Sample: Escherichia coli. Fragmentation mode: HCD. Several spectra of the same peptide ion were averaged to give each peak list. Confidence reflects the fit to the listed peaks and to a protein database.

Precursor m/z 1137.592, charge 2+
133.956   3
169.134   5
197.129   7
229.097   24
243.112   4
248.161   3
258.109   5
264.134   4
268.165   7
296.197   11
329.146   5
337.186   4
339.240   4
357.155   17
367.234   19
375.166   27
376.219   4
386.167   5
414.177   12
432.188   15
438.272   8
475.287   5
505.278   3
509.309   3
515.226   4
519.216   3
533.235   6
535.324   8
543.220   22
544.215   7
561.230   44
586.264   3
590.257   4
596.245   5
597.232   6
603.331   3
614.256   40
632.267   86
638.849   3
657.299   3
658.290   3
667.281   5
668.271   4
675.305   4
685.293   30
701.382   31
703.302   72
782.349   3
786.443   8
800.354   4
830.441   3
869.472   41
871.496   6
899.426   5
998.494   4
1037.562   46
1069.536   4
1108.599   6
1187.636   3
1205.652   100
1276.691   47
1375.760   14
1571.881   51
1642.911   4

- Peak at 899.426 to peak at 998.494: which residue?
  The gap amounts to 99.068; the matching residue is valine (V) at residue mass 99.068.

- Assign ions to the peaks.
  169.134 internal PV-28, 197.129 internal PV, 229.097 b2-18, 243.112 internal GQG, 248.161 y2, 258.109 internal GEA, 268.165 internal APV, 296.197 internal PVV, 329.146 internal GEAA, 337.186 internal APAP, 357.155 b3-18, 367.234 internal APVV, 375.166 b3, 376.219 y3, 386.167 internal QGEA, 414.177 b4-18, 432.188 b4, 475.287 y4, 505.278 internal PAPAPA, 533.235 a5, 535.324 internal PVVAPA, 543.220 b5-18, 544.215 b5-18 13C, 561.230 b5, 603.331 y12^2+, 614.256 b6-18, 632.267 b6, 638.849 y13^2+, 675.305 a7, 685.293 b7-18, 701.382 y6, 703.302 b7, 782.349 b8-18, 786.443 y16^2+, 800.354 b8, 869.472 y8, 899.426 b9, 998.494 b10, 1037.562 y10, 1069.536 b11, 1108.599 y11, 1187.636 y12-18, 1205.652 y12, 1276.691 y13, 1375.760 y14, 1571.881 y16, 1642.911 y17

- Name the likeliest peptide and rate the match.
  (ac)-FGQGEAAPVVAPAPAPAPEVQTK
Probability: 99%
Other candidates: none in contention